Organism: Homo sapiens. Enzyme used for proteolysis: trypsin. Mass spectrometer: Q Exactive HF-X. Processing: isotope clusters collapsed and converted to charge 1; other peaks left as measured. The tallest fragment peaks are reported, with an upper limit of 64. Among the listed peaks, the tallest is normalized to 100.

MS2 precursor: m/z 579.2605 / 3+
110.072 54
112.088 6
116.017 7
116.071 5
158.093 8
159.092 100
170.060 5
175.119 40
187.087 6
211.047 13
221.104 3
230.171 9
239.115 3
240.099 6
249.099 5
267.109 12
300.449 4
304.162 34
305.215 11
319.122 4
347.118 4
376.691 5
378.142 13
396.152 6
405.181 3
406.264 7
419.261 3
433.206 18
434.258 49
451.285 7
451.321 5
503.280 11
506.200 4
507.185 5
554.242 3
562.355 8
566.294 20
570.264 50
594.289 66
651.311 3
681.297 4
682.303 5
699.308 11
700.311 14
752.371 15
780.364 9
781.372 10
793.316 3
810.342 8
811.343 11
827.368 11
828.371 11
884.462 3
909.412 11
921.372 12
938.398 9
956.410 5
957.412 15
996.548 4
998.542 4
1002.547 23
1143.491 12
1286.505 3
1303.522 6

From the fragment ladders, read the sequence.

Precursor m/z = 579.2605, charge = 3+, neutral mass = 1734.760 Da.

y series | from C-terminus | start H2O + H+ (19.018):
y1 175.119: +156.101 = R
y2 304.162: +129.043 = E
y3 433.206: +129.044 = E
y4 570.264: +137.058 = H
y5 699.308: +129.044 = E
y6 827.368: +128.060 = Q
y7 956.410: +129.042 = E
Remaining mass between the last y ion and MH+: 779.36 = an open gap

Reading from the N-terminal end, the b series starts at a proton (1.007):
b1 434.258: +433.251 = E with the terminal +304.21
b2 594.289: +160.031 = C(+57.02)
b3 780.364: +186.075 = W
b4 909.412: +129.048 = E

Result: [TMTpro]-EC[Carbamidomethyl]WEQEHEER, 1734.759 Da (calculated).

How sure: 0.99
Annotated peaks: 159.092 (immonium W), 594.289 (b2+), 110.072 (immonium H), 570.264 (y4+), 434.258 (b1+), 175.119 (y1+), 304.162 (y2+), 566.294 (a2+), 433.206 (y3+), 752.371 (a3+), 378.142 (internal EHE-H2O), 267.109 (internal EH), 305.215 (cleaved tag), 909.412 (b4+), 699.308 (y5+), 828.371 (y6+ M+1), 827.368 (y6+), 938.398 (y7-H2O+), 780.364 (b3+), 158.093 (y1-NH3+), 810.342 (y6-NH3+), 406.264 (a1+), 112.088 (immonium R-NH3), 396.152 (internal EHE), 956.410 (y7+), 249.099 (internal EH-H2O), 347.118 (internal C[Carbamidomethyl]W), 319.122 (internal C[Carbamidomethyl]W-CO), 681.297 (y5-H2O+), 239.115 (internal EH-CO), 405.181 (y6-H2O++)